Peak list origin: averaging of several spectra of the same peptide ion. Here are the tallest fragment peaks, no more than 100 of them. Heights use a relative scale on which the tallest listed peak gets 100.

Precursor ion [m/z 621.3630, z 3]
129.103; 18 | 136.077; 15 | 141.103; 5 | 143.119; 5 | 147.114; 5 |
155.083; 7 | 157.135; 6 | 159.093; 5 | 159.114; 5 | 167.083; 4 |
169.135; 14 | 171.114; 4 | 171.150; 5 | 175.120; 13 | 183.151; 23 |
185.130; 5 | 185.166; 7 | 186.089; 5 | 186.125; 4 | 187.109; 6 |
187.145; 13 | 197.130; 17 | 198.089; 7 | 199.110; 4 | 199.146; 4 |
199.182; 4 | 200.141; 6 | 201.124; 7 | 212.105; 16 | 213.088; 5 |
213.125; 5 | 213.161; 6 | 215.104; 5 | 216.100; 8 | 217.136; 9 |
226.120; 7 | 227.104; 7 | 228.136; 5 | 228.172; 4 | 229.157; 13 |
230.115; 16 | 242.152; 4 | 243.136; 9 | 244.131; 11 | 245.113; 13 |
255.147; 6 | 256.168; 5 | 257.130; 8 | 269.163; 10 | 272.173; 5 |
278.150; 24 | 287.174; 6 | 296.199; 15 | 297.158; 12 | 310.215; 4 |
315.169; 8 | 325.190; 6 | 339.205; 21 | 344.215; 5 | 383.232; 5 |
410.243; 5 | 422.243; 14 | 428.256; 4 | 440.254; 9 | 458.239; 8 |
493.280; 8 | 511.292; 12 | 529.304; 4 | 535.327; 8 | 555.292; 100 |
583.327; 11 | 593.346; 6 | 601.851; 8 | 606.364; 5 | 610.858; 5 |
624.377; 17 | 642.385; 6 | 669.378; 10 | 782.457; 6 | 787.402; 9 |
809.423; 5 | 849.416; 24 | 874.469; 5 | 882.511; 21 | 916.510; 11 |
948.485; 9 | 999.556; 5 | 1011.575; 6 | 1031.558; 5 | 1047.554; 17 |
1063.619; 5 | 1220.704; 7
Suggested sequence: AGSVLTIPLQTLLPDAPR
How sure: secure
PTMs: none
Chemical formula: C84H144N22O25
Explained intensity: 38%
Bonds covered: 10 of 17
From protein: Probable L,D-transpeptidase YcfS (ycfS, P75954)
Location: 84-101
Taxon: Escherichia coli
Order not shown by the fragments: A1-S3, P8-Q10, T11-L13, D15-A16
Fragment matches: 555.292 is y5, 278.150 is y5^2, 882.511 is y8, 339.205 is internal PLQ, 624.377 is b7-H2O, 175.120 is y1, 511.292 is b6-H2O, 297.158 is b4-H2O, 244.131 is internal GSV, 440.254 is internal PLQT, 458.239 is y4, 216.100 is b3, 315.169 is b4, 601.851 is y11-H2O^2, 198.089 is b3-H2O, 226.120 is internal GSV-H2O, 1220.704 is y11, 255.147 is y2-NH3, 642.385 is b7, 287.174 is a4, 410.243 is b5-H2O, 272.173 is y2, 1063.619 is b11-H2O, 610.858 is y11^2, 529.304 is b6, 428.256 is b5

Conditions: Biological source: Escherichia coli. How were the ions fragmented? By HCD.